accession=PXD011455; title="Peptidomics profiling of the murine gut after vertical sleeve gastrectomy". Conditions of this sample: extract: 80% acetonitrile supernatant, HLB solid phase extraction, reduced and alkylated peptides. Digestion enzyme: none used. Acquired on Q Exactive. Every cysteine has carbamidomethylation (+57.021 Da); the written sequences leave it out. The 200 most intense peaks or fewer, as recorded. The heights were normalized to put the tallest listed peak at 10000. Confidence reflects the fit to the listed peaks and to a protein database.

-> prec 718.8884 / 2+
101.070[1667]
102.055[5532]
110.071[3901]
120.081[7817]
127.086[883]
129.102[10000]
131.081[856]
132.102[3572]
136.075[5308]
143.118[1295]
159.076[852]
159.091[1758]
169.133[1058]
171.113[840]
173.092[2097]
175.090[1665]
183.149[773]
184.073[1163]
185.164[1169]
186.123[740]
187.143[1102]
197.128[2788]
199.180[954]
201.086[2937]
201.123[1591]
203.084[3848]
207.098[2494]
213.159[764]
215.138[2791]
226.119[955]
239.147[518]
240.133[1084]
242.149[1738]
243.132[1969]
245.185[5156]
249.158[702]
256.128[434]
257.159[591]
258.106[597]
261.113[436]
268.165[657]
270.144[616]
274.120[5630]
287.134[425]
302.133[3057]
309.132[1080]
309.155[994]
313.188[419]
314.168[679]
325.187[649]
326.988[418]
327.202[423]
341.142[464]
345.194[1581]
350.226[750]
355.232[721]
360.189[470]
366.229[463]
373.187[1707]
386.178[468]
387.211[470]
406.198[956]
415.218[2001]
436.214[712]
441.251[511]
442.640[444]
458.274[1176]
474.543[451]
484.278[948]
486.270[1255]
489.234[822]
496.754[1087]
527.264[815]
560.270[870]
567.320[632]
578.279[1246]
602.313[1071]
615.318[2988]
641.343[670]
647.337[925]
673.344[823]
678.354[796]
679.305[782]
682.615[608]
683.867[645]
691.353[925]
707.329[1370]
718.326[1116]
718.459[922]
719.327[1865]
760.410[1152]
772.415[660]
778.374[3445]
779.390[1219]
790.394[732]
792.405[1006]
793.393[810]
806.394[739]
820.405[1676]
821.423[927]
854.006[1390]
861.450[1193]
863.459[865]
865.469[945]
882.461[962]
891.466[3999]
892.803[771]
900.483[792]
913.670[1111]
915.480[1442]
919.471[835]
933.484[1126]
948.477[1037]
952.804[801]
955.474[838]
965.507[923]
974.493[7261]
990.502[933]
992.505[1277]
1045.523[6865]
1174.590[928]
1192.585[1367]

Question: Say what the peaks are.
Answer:
y1 +L 132.102
y2 +I 245.185
b2 +MA 203.084
b3 +A 274.120
b4 +V 373.187
b5 +L 486.270
b6 +E 615.318
b7 +Y 778.374
b8 +L 891.466
b9 +T 992.505
b11 +AE 1192.585
y8-H2O 933.484
b9-H2O 974.493
b10-H2O 1045.523
b11-H2O 1174.590
a2 175.090
a4 345.194
a5 458.274
a8 863.459
AAV internal 242.149
TAE internal 302.133
AEI internal 314.168
AAVL internal 355.232
LEY internal 406.198
LTAE internal 415.218
imm. E 102.055
imm. Y 136.075

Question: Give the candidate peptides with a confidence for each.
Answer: MAAVLEYLTAEIL (confidence 99%)

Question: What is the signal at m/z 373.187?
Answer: The peak at m/z 373.187 belongs to b4, i.e. the first 4 residues (MAAV), charge 1+.

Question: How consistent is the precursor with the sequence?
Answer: The calculated value is m/z 718.8889, and the resulting error is -0.7 ppm.